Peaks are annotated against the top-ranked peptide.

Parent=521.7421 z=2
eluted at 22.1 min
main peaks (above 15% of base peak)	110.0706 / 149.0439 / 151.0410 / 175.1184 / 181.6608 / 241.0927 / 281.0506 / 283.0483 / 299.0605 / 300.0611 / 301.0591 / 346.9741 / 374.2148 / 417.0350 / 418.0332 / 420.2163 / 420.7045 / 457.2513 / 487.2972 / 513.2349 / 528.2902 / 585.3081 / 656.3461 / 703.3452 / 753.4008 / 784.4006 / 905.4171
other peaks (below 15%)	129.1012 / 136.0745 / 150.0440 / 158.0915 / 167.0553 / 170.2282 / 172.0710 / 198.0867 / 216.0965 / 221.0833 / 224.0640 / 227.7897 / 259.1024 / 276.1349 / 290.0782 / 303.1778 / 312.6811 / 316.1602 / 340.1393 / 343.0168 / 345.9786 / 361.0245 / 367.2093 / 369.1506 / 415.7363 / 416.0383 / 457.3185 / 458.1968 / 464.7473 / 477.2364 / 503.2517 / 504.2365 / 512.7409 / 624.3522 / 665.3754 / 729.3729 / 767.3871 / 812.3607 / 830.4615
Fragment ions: 175.1184 -> y1+; 303.1778 -> y3+; 374.2148 -> y4+; 487.2972 -> y5+; 624.3522 -> y6+; 312.6811 -> y6++; 753.4008 -> y7+; 290.0782 -> b2+; 158.0915 -> y1-NH3+; 512.7409 -> p-H2O++; 513.2349 -> p-NH3++; 110.0706 -> immonium H
Sequences that fit:
1) C(+57.02)EEHLAGAR [0.99]
Modifications: carbamidomethylation on C1
Calculated monoisotopic mass: 1041.4662 Da
Explained intensity: 17%
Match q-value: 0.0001
Protein's organism: Mycobacterium tuberculosis

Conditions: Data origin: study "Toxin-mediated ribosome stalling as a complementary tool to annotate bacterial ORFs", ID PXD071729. The specimen is from Mycobacterium tuberculosis H37Rv. The protease here was trypsin. For these measurements the instrument was Orbitrap Eclipse.